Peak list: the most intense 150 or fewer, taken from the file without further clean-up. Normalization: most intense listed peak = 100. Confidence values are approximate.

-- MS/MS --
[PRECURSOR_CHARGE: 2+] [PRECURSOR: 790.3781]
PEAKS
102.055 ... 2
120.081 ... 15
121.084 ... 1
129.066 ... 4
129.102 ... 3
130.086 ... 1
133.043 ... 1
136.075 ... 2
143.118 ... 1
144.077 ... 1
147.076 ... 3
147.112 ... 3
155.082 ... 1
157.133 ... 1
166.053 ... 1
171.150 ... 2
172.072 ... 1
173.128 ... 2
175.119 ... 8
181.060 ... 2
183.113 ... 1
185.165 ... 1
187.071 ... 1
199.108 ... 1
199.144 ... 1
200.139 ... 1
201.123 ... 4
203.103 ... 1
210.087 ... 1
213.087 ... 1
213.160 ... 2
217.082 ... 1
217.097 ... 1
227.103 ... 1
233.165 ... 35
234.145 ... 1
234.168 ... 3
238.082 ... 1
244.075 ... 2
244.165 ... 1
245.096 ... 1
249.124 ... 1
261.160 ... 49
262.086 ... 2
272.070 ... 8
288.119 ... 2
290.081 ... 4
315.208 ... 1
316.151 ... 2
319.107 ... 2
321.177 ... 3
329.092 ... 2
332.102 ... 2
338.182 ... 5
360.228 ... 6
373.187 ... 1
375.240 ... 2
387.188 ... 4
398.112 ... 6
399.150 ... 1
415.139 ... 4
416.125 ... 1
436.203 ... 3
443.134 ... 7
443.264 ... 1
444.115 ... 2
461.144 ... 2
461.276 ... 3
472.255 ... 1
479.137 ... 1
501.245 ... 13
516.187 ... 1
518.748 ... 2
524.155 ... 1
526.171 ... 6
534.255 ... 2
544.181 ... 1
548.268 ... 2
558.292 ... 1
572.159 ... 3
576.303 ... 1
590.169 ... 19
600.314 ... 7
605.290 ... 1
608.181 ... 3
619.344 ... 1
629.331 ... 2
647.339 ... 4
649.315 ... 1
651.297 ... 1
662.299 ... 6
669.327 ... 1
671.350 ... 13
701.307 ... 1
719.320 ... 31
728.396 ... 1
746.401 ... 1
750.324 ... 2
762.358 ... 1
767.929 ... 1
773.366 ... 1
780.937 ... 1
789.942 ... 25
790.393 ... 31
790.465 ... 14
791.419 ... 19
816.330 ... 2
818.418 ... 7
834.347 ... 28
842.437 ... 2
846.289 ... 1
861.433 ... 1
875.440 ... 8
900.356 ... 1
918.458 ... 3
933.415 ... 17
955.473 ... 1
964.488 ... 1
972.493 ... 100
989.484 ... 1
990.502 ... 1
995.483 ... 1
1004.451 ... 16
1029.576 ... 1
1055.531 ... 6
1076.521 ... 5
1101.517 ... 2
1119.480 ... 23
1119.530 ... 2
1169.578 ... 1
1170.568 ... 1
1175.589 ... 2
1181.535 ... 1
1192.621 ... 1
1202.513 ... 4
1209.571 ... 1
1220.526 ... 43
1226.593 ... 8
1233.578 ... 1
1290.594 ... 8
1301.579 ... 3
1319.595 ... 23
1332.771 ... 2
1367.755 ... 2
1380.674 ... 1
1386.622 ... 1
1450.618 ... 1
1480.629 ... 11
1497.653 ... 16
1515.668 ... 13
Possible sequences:
1. FLVTDAVDGPEDSSK | confident, 99%
Calculated monoisotopic mass: 1578.7413 Da
Cleavages seen: 12 of 14
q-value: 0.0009
Marked peaks:
| m/z | ion |
|---|---|
| 147.112 | y(1)+ |
| 234.145 | y(2)+ |
| 321.177 | y(3)+ |
| 436.203 | y(4)+ |
| 662.299 | y(6)+ |
| 719.320 | y(7)+ |
| 834.347 | y(8)+ |
| 933.415 | y(9)+ |
| 1004.451 | y(10)+ |
| 1119.480 | y(11)+ |
| 1220.526 | y(12)+ |
| 1319.595 | y(13)+ |
| 261.160 | b(2)+ |
| 360.228 | b(3)+ |
| 461.276 | b(4)+ |
| 576.303 | b(5)+ |
| 647.339 | b(6)+ |
| 746.401 | b(7)+ |
| 861.433 | b(8)+ |
| 918.458 | b(9)+ |
| 129.102 | y(1)-H2O+ |
| 130.086 | y(1)-NH3+ |
| 701.307 | y(7)-H2O+ |
| 816.330 | y(8)-H2O+ |
| 1202.513 | y(12)-H2O+ |
| 1301.579 | y(13)-H2O+ |
| 651.297 | y(13)-H2O++ |
| 443.264 | b(4)-H2O+ |
| 558.292 | b(5)-H2O+ |
| 629.331 | b(6)-H2O+ |
| 728.396 | b(7)-H2O+ |
| 233.165 | a(2)+ |
| 619.344 | a(6)+ |
| 155.082 | int. GP |
| 173.128 | int. VT-CO |
| 183.113 | int. VT-H2O |
| 185.165 | int. LV-CO |
| 187.071 | int. DA |
| 199.108 | int. PE-CO |
| 201.123 | int. VT |
| 213.160 | int. LV |
| 217.082 | int. TD |
| 227.103 | int. PE |
| 288.119 | int. TDA |
| 316.151 | int. VTD |
| 387.188 | int. VTDA |
| 399.150 | int. DGPE |
| 102.055 | Imm-E |
| 120.081 | Imm-F |
| 121.084 | Imm-F 13C |
| 234.168 | a(2)+ 13C |

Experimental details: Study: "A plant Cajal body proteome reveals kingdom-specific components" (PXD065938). The sample under study is from Nicotiana benthamiana. Sample conditions: material: leaf nuclear fractions and isolated Cajal bodies; extract: fluorescence-activated sorted nuclei and particles, crosslink reversed; method: label-free, Orbitrap Exploris 480, top20 HCD; pooled peak list. Digested with trypsin. Fragments with a clear isotope pattern were recalculated as singly charged ions.